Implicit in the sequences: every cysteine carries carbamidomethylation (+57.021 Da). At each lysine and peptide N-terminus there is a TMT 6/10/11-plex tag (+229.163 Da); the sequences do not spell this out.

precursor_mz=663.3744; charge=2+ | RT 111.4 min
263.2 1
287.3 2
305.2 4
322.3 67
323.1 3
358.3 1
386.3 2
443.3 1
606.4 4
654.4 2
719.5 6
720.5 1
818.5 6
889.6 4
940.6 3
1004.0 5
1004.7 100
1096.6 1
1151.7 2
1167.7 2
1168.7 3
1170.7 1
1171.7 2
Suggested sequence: GVGYLVADFR, 99%
Modifications: only the fixed ones
Calculated mass: 1324.7342 Da
Bond coverage: 9 of 9
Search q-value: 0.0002
Neutral mass: 1324.734 Da
What each peak is: b1 = 287.3, y2-NH3 = 305.2, y2 = 322.3, a2 = 358.3, b2 = 386.3, b3 = 443.3, b4 = 606.4, precursor-H2O 2+ = 654.4, b5 = 719.5, b6 = 818.5, b7 = 889.6, y8 = 940.6, b8 = 1004.7, b9 = 1151.7

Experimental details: Species sampled: Paratrimastix pyriformis. Experimental condition: material: cells; tmt channels: differential centrifugation subcellular fractions (LOPIT). Enzyme used for proteolysis: trypsin. Tandem mass spectra were obtained on Orbitrap Fusion by means of CID fragmentation. Expect fragment mass errors of up to 0.5 m/z.